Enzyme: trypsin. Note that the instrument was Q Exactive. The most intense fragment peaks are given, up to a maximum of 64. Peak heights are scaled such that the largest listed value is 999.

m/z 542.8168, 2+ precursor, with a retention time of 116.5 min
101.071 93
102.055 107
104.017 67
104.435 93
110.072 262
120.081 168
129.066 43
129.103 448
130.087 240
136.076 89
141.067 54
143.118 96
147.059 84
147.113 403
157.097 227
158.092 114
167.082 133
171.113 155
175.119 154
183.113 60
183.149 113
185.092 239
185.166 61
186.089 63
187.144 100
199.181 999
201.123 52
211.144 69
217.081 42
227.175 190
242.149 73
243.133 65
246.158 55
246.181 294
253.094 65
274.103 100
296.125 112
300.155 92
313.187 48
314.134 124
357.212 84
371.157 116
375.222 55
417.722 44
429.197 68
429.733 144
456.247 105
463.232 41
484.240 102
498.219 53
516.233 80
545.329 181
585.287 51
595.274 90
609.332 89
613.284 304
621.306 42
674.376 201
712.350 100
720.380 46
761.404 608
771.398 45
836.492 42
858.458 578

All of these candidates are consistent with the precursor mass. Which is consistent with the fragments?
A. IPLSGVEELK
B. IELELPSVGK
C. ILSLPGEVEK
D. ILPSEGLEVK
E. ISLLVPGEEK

Option D. Matched fragment ions of the b and y series: 4 for A, 2 for B, 5 for C, 9 for D and 2 for E.

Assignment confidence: 0.99
Marked peaks: 102.055 immonium E | 129.103 y1-H2O | 130.087 y1-NH3 | 143.118 int(GL-CO) | 147.113 y1 | 157.097 int(PS-CO) | 167.082 int(PS-H2O) | 171.113 int(GL) | 183.149 int(LP-CO) | 185.092 int(PS) | 199.181 a2 | 211.144 int(LP) | 217.081 int(SE) | 227.175 b2 | 243.133 int(LE) | 246.181 y2 | 274.103 int(SEG) | 296.125 int(PSE-H2O) | 300.155 int(EGL) | 314.134 int(PSE) | 357.212 y3-H2O | 371.157 int(PSEG) | 375.222 y3 | 429.197 int(EGLE) | 429.733 y8++ | 484.240 int(PSEGL) | 545.329 y5 | 613.284 int(PSEGLE) | 674.376 y6 | 761.404 y7 | 858.458 y8